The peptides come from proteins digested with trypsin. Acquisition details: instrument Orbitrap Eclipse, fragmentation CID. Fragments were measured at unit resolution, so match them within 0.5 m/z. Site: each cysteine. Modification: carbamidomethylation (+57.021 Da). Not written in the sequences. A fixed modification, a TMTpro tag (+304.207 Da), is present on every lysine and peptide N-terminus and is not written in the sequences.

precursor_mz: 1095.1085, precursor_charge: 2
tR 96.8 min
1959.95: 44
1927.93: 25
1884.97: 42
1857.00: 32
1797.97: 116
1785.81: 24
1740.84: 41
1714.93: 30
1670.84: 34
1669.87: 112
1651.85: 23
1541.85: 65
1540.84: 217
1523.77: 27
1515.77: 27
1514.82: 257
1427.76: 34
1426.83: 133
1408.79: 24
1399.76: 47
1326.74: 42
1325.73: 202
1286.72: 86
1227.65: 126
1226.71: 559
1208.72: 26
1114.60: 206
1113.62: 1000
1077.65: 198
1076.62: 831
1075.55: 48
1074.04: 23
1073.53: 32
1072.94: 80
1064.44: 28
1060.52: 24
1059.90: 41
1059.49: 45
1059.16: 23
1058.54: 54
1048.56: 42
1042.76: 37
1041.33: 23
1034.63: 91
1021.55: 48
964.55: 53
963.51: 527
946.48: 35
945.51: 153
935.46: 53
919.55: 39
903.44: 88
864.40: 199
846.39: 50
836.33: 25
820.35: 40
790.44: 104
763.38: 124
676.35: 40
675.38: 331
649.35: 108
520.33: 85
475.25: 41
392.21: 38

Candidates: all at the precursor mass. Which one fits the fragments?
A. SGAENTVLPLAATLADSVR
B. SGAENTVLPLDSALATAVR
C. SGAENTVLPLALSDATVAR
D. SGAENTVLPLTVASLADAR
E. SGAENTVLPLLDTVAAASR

Selected: E, SGAENTVLPLLDTVAAASR. Matched b and y ions per candidate: 17 for A, 17 for B, 17 for C, 17 for D and 26 for E.

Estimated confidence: 99%
Ions assigned:
b1	392.21
y5	475.25
b3	520.33
b4	649.35
y7	675.38
y7 isotope	676.35
b5	763.38
y8	790.44
b6-H2O	846.39
b6	864.40
y9	903.44
a7	935.46
b7-H2O	945.51
b7	963.51
b7 isotope	964.55
a8	1048.56
b8-H2O	1058.54
b8	1076.62
b8 isotope	1077.65
y11	1113.62
y11 isotope	1114.60
y12-H2O	1208.72
y12	1226.71
y12 isotope	1227.65
b10	1286.72
y13	1325.73
y13 isotope	1326.74
b11	1399.76
y14-H2O	1408.79
y14	1426.83
y14 isotope	1427.76
b12	1514.82
b12 isotope	1515.77
y15-NH3	1523.77
y15	1540.84
y15 isotope	1541.85
y16-H2O	1651.85
y16	1669.87
y16 isotope	1670.84
b14	1714.93
y17	1740.84
y18	1797.97
b16	1857.00
b17	1927.93